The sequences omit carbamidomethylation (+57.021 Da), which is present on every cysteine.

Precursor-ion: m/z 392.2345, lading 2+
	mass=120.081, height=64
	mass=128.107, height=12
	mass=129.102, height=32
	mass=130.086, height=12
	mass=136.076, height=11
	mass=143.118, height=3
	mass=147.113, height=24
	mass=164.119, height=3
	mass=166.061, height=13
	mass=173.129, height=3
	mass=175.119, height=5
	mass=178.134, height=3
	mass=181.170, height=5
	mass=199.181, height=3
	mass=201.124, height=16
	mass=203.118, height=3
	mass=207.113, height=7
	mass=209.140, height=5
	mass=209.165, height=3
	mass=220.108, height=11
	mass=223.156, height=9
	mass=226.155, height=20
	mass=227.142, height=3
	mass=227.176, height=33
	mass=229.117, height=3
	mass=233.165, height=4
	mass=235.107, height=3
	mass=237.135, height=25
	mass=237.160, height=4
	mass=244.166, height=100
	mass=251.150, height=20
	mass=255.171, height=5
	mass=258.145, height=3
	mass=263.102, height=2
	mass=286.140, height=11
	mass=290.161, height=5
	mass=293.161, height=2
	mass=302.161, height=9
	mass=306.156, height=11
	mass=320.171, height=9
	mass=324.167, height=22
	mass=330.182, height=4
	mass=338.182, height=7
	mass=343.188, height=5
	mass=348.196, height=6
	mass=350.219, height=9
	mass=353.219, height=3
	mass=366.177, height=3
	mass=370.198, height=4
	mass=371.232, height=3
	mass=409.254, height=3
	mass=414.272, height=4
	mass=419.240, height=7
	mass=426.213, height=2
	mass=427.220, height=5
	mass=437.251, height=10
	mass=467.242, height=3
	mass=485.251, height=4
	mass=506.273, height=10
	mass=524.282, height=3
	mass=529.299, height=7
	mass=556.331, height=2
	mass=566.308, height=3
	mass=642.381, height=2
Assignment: [Acetyl]-VIDGIPK
Probability: 90%
Mods: acetylation on the N-terminus
Elemental formula: C36H62N8O11
Calculated monoisotopic mass: 782.4538 Da
Share of listed intensity explained: 41%
Bonds covered: 6 of 6
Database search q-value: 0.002
Source protein: Ion-translocating oxidoreductase complex subunit B (rnfB, Q73LH0)
Position in protein: 234-240
Precursor neutral mass: 782.454 Da
Residues the ladder does not order: none
Annotated peaks:
- 244.166: y2
- 227.176: a2
- 129.102: y1-H2O
- 147.113: y1
- 226.155: y2-H2O
- 130.086: y1-NH3
- 286.140: int(IDG)
- 529.299: y5
- 255.171: b2
- 427.220: b4
- 414.272: y4
- 237.160: b2-H2O
- 370.198: b3
- 227.142: y2-NH3
- 642.381: y6

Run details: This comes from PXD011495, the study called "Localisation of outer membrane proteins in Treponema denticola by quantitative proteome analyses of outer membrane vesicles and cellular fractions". The sample under study is from Treponema denticola ATCC 35405. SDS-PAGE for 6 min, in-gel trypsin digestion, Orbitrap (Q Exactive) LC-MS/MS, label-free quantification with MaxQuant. The protein sample was treated with trypsin for digestion. Spectra were acquired by HCD fragmentation; the instrument was Q Exactive.